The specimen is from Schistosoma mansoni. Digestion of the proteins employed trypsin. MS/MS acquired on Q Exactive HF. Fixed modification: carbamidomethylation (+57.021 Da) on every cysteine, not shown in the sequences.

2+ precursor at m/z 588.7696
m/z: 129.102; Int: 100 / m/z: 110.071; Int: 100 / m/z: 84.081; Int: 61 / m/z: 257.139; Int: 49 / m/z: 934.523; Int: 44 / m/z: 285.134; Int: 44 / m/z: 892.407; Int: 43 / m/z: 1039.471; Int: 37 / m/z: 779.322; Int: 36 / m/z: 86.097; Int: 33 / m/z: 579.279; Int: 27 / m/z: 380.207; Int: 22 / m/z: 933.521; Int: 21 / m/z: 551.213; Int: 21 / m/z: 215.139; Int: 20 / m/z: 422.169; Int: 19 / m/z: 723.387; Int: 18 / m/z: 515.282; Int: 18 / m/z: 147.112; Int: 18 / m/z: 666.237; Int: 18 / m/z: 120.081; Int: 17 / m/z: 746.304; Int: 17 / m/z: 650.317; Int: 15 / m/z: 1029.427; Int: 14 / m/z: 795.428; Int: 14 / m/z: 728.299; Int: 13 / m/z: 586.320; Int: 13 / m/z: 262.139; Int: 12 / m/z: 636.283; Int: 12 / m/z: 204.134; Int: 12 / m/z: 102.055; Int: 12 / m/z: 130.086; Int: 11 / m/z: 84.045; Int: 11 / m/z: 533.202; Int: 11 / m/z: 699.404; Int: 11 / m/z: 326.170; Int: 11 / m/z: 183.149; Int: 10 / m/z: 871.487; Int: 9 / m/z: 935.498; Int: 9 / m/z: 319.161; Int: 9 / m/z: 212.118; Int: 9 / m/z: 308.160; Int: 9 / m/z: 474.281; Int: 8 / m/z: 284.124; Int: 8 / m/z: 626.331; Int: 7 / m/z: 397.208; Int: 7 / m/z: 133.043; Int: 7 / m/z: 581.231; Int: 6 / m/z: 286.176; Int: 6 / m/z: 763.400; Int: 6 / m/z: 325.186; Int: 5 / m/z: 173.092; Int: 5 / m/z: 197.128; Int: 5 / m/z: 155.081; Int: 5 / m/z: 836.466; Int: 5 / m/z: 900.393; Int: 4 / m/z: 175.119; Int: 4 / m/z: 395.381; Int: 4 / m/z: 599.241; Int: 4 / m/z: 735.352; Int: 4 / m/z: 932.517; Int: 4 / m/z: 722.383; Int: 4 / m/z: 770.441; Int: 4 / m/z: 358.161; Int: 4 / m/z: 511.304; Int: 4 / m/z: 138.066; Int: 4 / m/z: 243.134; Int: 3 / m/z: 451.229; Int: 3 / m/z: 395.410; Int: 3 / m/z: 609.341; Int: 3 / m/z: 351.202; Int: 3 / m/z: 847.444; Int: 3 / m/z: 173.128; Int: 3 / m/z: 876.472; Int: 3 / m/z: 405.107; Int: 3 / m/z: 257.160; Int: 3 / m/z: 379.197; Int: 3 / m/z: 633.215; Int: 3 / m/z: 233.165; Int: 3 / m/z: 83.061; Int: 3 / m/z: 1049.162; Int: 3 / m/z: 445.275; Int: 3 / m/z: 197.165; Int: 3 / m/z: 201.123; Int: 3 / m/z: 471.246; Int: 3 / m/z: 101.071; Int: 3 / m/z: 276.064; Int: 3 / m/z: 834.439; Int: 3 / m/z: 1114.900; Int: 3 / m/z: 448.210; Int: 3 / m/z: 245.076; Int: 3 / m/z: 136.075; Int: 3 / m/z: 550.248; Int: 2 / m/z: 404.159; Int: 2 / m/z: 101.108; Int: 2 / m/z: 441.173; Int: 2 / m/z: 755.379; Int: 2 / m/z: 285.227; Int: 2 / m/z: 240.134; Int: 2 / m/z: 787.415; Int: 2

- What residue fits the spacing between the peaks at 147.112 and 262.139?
  Taking the difference yields 115.027, in agreement with aspartate (D), residue mass 115.027.

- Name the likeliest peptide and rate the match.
  HFIIDECDK (near certain, 99%)

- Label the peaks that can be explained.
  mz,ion
84.045,imm(E-H2O)
84.081,imm(K-NH3)
86.097,imm(L/I)
101.108,imm(K)
102.055,imm(E)
110.071,imm(H)
120.081,imm(F)
129.102,y1-H2O
130.086,y1-NH3
133.043,imm(C(cam))
147.112,y1
245.076,int(DE)
257.139,a2
262.139,y2
276.064,int(CD)
285.134,b2
358.161,int(IDE)
380.207,b3-H2O
404.159,y3-H2O
405.107,int(DEC)
422.169,y3
471.246,int(IIDE)
511.304,b4
533.202,y4-H2O
551.213,y4
626.331,b5
666.237,y5
779.322,y6
892.407,y7
1039.471,y8
Likely co-fragmented peptide: EITALAPSTM(+15.99)K (2+), giving b2 243.134, y5 579.279, y6 650.317, y7 763.400, y8 834.439